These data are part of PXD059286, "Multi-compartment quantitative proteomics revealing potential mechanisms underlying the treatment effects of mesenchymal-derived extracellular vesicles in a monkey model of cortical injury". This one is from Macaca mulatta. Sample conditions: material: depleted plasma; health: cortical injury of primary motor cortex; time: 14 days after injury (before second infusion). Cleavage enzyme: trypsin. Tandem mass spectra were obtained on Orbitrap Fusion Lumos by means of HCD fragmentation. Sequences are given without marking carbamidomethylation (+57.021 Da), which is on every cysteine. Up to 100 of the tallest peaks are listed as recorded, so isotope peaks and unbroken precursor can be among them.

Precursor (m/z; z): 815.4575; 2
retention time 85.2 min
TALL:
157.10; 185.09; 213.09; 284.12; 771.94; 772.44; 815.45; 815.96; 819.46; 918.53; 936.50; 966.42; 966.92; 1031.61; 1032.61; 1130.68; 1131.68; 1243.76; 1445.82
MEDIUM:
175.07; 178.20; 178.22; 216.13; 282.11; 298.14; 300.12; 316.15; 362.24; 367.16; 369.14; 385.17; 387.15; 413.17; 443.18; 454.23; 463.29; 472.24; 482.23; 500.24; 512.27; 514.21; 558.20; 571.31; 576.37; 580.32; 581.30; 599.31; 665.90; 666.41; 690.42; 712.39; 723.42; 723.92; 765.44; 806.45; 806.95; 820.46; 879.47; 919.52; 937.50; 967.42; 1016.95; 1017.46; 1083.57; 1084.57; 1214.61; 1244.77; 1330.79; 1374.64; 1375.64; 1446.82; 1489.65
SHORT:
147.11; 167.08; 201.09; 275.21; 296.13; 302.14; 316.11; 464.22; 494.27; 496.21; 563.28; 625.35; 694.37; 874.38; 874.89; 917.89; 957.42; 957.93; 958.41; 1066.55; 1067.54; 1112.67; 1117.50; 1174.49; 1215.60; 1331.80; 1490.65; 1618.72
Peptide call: SPN(deam)SIVIVENLTSKK
How sure: 0.99
Alternatives: nothing close
Modifications: deamidation on N3; Calculated mass: 1628.8985 Da; Stretches of unproven order: none
Fragment annotation:
  147.11 y(1)
  157.10 a(2)
  167.08 b(2)-H2O
  185.09 b(2)
  213.09 int PN(deam)
  216.13 int SK
  275.21 y(2)
  282.11 b(3)-H2O
  298.14 int N(deam)SI-H2O
  300.12 b(3)
  316.15 int N(deam)SI
  362.24 y(3)
  369.14 b(4)-H2O
  387.15 b(4)
  463.29 y(4)
  472.24 a(5)
  482.23 b(5)-H2O
  500.24 b(5)
  512.27 int PN(deam)SIV
  571.31 a(6)
  576.37 y(5)
  599.31 b(6)
  665.90 y(12)^2
  666.41 y(12)^2 isotope
  690.42 y(6)
  694.37 b(7)-H2O
  712.39 b(7)
  723.42 y(13)^2
  723.92 y(13)^2 isotope
  771.94 y(14)^2
  772.44 y(14)^2 isotope
  806.45 parent-H2O^2
  806.95 parent-H2O^2 isotope
  815.45 parent^2
  815.96 parent^2 isotope
  819.46 y(7)
  820.46 y(7) isotope
  918.53 y(8)
  1031.61 y(9)
  1032.61 y(9) isotope
  1112.67 y(10)-H2O
  1130.68 y(10)
  1131.68 y(10) isotope
  1243.76 y(11)
  1244.77 y(11) isotope
  1330.79 y(12)
  1331.80 y(12) isotope
  1445.82 y(13)
  1446.82 y(13) isotope